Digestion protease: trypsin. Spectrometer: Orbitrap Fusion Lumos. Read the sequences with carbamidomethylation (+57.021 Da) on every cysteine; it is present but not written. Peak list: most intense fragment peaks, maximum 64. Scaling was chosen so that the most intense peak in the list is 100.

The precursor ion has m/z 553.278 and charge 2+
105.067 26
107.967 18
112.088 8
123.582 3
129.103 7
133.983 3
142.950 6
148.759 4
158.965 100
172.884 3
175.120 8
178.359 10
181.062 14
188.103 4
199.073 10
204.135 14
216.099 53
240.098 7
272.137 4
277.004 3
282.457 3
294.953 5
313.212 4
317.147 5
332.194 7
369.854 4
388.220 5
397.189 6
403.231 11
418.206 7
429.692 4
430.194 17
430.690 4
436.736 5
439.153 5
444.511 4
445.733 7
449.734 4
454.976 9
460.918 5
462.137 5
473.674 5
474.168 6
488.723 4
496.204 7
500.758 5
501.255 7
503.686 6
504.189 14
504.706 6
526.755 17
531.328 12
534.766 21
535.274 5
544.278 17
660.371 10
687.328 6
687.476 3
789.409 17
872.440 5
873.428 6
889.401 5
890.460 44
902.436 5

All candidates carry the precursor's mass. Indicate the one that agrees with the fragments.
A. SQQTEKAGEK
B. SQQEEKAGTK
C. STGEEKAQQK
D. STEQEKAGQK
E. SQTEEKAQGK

E, that is, SQTEEKAQGK.

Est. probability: 99%
Annotated peaks: 129.103 y(1)-H2O, 188.103 a(2), 199.073 b(2)-NH3, 204.135 y(2), 216.099 b(2), 317.147 b(3), 332.194 y(3), 403.231 y(4), 445.733 y(8)++, 500.758 y(9)-H2O++, 501.255 y(9)-NH3++, 531.328 y(5), 544.278 precursor-H2O++, 660.371 y(6), 789.409 y(7), 873.428 y(8)-NH3, 890.460 y(8)